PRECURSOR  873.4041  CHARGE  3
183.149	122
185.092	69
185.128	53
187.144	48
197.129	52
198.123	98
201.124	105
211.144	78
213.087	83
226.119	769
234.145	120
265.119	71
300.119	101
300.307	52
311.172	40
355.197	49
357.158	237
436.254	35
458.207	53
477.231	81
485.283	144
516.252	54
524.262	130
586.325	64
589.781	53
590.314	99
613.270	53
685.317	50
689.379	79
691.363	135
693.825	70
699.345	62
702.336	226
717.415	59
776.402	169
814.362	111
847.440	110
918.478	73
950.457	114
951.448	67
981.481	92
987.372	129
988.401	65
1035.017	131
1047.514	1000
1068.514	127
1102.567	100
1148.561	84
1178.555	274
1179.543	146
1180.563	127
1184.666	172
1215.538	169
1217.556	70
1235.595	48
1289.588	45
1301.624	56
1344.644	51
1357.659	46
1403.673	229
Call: YTYGQSSMSPLPQMPMQTLQDSK, 90%
Modified residues: none; Error: +1.6 ppm; Bond coverage: 10 of 22; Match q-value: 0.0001; From protein: Forkhead box protein O1 (Foxo1, Q9R1E0); Stretches of unproven order: Y1-T2, Y3-Q5, S6-L11, P12-Q13, M16-Q17, Q20-D21, S22-K23
Peak assignments:
  1047.514 y9
  226.119 internal PQ
  1178.555 y10
  357.158 internal PQM
  1403.673 y12
  702.336 y12++
  1215.538 b11
  691.363 y6
  524.262 y9++
  183.149 internal PL-CO
  234.145 y2
  950.457 y8
  590.314 y5
  198.123 internal PQ-CO
  477.231 y4
  211.144 internal PL
  265.119 b2
  693.825 y12-NH3++
  185.092 internal SP
  951.448 y17-NH3++
  699.345 internal PMQTLQ
  613.270 b5
  589.781 y10++
  458.207 internal PMQT
  1289.588 y11-NH3
  436.254 internal PLPQ

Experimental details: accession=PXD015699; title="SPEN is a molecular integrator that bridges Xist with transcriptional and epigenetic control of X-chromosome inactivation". The origin of the sample is Mus musculus. Experimental condition: material: nuclear extract; extract: GFP-trap immunoprecipitate. Digestion: trypsin. Which instrument and fragmentation? Q Exactive HF-X and HCD.